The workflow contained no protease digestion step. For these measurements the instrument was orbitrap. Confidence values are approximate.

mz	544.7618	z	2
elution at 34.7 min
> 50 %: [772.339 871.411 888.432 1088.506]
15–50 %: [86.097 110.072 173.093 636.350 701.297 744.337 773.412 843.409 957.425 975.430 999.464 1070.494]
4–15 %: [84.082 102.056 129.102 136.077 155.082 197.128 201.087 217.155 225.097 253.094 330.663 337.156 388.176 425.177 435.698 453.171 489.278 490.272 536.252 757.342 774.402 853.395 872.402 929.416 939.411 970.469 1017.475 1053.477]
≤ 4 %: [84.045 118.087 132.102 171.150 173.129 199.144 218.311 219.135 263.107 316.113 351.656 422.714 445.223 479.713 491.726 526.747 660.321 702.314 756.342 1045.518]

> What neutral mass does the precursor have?
1087.509 Da [(m/z − 1.00728) × 2].

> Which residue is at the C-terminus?
L/I, that is, leucine or isoleucine.

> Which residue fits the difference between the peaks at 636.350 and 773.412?
Between the peaks lies a gap of 137.062, matching histidine (H), for which the residue mass is 137.059.

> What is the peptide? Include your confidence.
AEDHFRNSI
Probability correct: 99%

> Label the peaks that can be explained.
84.045 [imm E-H2O]; 86.097 [imm L/I]; 102.056 [imm E]; 110.072 [imm H]; 132.102 [y1]; 173.093 [a2]; 201.087 [b2]; 219.135 [y2]; 225.097 [internal DH-CO]; 253.094 [internal DH]; 316.113 [b3]; 425.177 [a4]; 435.698 [b7++]; 453.171 [b4]; 489.278 [y4]; 536.252 [precursor-NH3++]; 636.350 [y5]; 756.342 [b6]; 773.412 [y6]; 871.411 [y7-NH3]; 888.432 [y7]; 939.411 [b8-H2O]; 957.425 [b8]; 999.464 [y8-H2O]; 1017.475 [y8]

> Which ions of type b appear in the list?
b2, b3, b4, b6, b7 and b8.

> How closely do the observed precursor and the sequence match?
Theory gives m/z 544.7596; the error is then +4.0 ppm.